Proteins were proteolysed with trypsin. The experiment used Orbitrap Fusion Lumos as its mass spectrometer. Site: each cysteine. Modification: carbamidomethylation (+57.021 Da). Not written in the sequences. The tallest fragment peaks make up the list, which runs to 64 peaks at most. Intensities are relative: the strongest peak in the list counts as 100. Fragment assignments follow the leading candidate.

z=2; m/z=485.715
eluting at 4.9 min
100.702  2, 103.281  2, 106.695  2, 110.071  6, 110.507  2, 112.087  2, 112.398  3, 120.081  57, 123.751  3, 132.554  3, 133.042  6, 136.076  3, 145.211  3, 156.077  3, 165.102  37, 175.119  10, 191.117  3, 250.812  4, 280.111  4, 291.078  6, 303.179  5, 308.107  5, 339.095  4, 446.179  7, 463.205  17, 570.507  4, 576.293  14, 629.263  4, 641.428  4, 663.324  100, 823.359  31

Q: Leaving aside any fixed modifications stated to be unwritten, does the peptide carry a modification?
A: No modifications to list.

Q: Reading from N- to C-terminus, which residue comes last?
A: Residue: arginine (R).

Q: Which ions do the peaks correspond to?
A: 175.12 -> y1 +R, 303.18 -> y2 +Q, 463.21 -> y3 +C, 576.29 -> y4 +L, 663.32 -> y5 +S, 823.36 -> y6 +C, 308.11 -> b2 +FC, 446.18 -> y3-NH3, 280.11 -> a2, 112.09 -> imm. R-NH3, 120.08 -> imm. F, 133.04 -> imm. C(cam)

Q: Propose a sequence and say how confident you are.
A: FCSLCQR
Estimated confidence: 99%
Other contenders: none in contention

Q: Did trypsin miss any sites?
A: Missed cleavages: none.

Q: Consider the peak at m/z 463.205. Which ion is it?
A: m/z 463.205 is y3: the last 3 residues (CQR), charge 1+.

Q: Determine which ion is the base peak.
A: The identity of the m/z 663.324 peak is y5: the last 5 residues (SLCQR), charge 1+.

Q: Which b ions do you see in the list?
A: b2.